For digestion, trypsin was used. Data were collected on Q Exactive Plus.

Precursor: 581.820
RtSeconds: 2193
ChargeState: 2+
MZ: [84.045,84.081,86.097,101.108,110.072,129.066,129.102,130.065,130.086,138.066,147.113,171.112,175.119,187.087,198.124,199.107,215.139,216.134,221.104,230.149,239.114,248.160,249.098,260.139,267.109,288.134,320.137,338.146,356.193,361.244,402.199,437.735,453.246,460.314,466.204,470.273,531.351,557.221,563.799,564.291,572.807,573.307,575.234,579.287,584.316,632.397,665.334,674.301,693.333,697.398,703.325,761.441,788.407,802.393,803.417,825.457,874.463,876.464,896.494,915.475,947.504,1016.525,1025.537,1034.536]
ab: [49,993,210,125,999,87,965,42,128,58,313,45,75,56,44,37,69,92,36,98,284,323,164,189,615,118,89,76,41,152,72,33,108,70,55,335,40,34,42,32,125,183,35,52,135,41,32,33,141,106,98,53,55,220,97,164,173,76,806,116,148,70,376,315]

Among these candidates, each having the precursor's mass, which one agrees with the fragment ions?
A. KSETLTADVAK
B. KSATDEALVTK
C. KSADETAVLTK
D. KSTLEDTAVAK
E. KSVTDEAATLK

Option C. Ion matches (b and y): 5 for A, 11 for B, 16 for C, 5 for D and 7 for E.

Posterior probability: 99%
What each peak is: {"84.05": "imm E-H2O", "84.08": "imm K-NH3", "86.10": "imm L/I", "101.11": "a1", "129.10": "y1-H2O", "130.09": "y1-NH3", "147.11": "y1", "198.12": "b2-H2O", "199.11": "b2-NH3", "216.13": "b2", "230.15": "y2-H2O", "248.16": "y2", "361.24": "y3", "402.20": "b4", "460.31": "y4", "531.35": "y5", "573.31": "precursor-NH3++", "632.40": "y6", "703.33": "b7", "761.44": "y7", "802.39": "b8", "876.46": "y8", "915.48": "b9", "947.50": "y9", "1016.53": "b10", "1034.54": "y10"}
Looks chimeric with: HEAQLNPPTR, 2+, precursor 581.80. Ions: y1 175.12, b2 267.11, b3 338.15, b4 466.20, y4 470.27, b5 579.29, y5 584.32, b6 693.33, y6 697.40, y7 825.46, y8 896.49, y9 1025.54